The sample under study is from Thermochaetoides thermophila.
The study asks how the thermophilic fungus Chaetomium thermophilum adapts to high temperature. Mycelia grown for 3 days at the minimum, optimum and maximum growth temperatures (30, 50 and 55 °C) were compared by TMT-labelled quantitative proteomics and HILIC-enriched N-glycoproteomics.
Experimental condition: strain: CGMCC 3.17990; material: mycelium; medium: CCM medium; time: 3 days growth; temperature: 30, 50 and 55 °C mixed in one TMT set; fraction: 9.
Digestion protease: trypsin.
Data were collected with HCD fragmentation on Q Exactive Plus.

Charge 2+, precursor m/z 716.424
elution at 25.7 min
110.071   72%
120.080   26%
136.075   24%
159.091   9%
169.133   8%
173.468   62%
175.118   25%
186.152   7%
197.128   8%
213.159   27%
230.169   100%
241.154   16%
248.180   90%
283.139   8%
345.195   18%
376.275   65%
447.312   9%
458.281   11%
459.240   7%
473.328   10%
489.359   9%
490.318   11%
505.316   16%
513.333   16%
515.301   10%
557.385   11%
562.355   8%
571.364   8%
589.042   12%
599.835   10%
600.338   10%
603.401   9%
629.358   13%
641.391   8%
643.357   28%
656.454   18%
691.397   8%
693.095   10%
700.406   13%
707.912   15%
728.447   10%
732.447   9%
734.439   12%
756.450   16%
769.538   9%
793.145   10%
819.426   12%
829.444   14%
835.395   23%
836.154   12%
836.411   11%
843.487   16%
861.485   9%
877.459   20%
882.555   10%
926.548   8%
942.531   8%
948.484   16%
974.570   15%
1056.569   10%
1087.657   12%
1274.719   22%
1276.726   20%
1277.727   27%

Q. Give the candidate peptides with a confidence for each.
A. (tmt)-DIIEELNK(tmt)
Estimated probability: 0.99

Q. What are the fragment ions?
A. 230.169 tag ion; 376.275 y1; 345.195 b1; 707.912 p-NH3++; 974.570 y6; 829.444 b5; 700.406 b4; 1087.657 y7; 458.281 b2; 490.318 y2; 1056.569 b7; 603.401 y3; 861.485 y5; 732.447 y4; 942.531 b6; 571.364 b3

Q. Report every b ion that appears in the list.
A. b1, b2, b3, b4, b5, b6 and b7.

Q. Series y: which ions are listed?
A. y1, y2, y3, y4, y5, y6 and y7.

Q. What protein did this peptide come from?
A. KN homeodomain domain-containing protein (CTHT_0022770, G0S4G9, Chaetomium thermophilum), residues 246 to 253.

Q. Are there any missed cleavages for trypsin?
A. Zero.